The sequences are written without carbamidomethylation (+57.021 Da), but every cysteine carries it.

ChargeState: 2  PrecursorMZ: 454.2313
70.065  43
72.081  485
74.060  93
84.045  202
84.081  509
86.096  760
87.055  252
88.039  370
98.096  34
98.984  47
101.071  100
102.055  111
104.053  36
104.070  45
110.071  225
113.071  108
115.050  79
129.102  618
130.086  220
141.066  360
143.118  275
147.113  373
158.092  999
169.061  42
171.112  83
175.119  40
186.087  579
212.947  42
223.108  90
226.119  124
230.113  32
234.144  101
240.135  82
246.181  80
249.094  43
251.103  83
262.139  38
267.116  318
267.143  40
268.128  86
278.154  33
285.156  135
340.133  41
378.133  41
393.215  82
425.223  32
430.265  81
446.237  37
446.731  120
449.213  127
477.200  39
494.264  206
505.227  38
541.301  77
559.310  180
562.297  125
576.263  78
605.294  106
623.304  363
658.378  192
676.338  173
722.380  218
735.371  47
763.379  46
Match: NAVETM(ox)VK
Chance of being right: 99%
Formula: C37H66N10O14S
Mass error: -0.0 ppm
Backbone bonds with an ion: 6 of 7
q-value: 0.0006
Assignments:
70.065  43 <unassigned>
72.081  485 <immonium V>
74.060  93 <immonium T>
84.045  202 <immonium E-H2O>
84.081  509 <immonium K-NH3>
86.096  760 <unassigned>
87.055  252 <a1>
88.039  370 <unassigned>
98.096  34 <unassigned>
98.984  47 <unassigned>
101.071  100 <unassigned>
102.055  111 <immonium E>
104.053  36 <immonium M>
104.070  45 <unassigned>
110.071  225 <unassigned>
113.071  108 <unassigned>
115.050  79 <unassigned>
129.102  618 <y1-H2O>
130.086  220 <y1-NH3>
141.066  360 <unassigned>
143.118  275 <unassigned>
147.113  373 <y1>
158.092  999 <a2>
169.061  42 <b2-NH3>
171.112  83 <unassigned>
175.119  40 <unassigned>
186.087  579 <b2>
212.947  42 <unassigned>
223.108  90 <unassigned>
226.119  124 <unassigned>
230.113  32 <unassigned>
234.144  101 <unassigned>
240.135  82 <unassigned>
246.181  80 <y2>
249.094  43 <unassigned>
251.103  83 <unassigned>
262.139  38 <unassigned>
267.116  318 <unassigned>
267.143  40 <b3-H2O>
268.128  86 <b3-NH3>
278.154  33 <unassigned>
285.156  135 <b3>
340.133  41 <unassigned>
378.133  41 <internal ETM(ox)>
393.215  82 <y3>
425.223  32 <unassigned>
430.265  81 <y4-CH4SO>
446.237  37 <unassigned>
446.731  120 <unassigned>
449.213  127 <unassigned>
477.200  39 <internal VETM(ox)>
494.264  206 <y4>
505.227  38 <unassigned>
541.301  77 <unassigned>
559.310  180 <y5-CH4SO>
562.297  125 <unassigned>
576.263  78 <unassigned>
605.294  106 <y5-H2O>
623.304  363 <y5>
658.378  192 <y6-CH4SO>
676.338  173 <unassigned>
722.380  218 <y6>
735.371  47 <unassigned>
763.379  46 <unassigned>

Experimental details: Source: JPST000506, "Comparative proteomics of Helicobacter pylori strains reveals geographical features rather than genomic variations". Digestion of the proteins employed trypsin.